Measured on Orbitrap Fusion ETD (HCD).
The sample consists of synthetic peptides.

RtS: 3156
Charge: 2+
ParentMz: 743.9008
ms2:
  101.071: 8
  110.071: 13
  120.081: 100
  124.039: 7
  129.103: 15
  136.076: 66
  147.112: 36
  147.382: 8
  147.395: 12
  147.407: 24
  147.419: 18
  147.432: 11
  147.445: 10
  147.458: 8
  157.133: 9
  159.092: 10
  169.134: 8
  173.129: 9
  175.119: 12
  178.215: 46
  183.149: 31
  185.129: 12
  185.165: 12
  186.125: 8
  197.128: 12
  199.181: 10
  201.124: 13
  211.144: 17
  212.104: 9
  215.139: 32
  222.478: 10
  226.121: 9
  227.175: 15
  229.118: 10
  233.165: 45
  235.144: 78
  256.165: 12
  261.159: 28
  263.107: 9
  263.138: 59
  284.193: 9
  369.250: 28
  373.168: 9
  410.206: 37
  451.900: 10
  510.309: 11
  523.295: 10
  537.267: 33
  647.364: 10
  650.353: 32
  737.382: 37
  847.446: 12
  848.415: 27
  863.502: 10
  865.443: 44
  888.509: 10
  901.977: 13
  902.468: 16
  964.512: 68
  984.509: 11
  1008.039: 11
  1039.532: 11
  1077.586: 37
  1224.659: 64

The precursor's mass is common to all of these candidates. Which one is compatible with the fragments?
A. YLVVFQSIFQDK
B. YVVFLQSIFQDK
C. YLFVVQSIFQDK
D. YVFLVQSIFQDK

(D)
A count of matched b and y ions gives 5 for A, 7 for B, 7 for C and 11 for D.

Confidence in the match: near certain
Assignments: 101.071: immonium Q; 120.081: immonium F; 129.103: y1-H2O; 136.076: immonium Y; 147.112: y1; 173.129: internal-SI-CO; 201.124: internal-SI; 233.165: internal-FL-CO; 235.144: a2; 261.159: internal-FL; 263.138: b2; 373.168: y3-NH3; 410.206: b3; 523.295: b4; 537.267: y4; 650.353: y5; 737.382: y6; 848.415: y7-NH3; 865.443: y7; 964.512: y8; 1077.586: y9; 1224.659: y10